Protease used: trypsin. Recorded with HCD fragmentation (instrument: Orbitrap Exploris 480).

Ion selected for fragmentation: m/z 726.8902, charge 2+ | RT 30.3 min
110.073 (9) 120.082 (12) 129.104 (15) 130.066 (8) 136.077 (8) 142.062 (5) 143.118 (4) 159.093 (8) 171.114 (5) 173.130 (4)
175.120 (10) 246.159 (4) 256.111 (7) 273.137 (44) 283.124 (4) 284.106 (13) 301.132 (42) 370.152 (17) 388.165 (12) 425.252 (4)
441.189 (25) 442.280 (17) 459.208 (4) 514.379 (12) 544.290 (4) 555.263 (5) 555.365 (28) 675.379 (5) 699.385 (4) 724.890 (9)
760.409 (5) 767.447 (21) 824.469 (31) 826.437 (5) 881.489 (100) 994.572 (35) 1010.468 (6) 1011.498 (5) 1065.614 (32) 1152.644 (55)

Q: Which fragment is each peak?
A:
mz,ion
175.120,y1
246.159,y2
442.280,y4
555.365,y5
767.447,y7
824.469,y8
881.489,y9
994.572,y10
1065.614,y11
1152.644,y12
301.132,b2
388.165,b3
1011.498,b10
425.252,y4-NH3
283.124,b2-H2O
284.106,b2-NH3
370.152,b3-H2O
441.189,b4-H2O
555.263,b5-NH3
273.137,a2
143.118,LG-CO internal
171.114,LG internal
159.093,imm(W)

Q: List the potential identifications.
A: NWSALGGPDLPVAR (0.99)

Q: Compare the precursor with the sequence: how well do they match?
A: Against the calculated m/z of 726.8833, the error is +9.4 ppm.

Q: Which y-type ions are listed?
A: y1, y2, y4, y5, y7, y8, y9, y10, y11 and y12.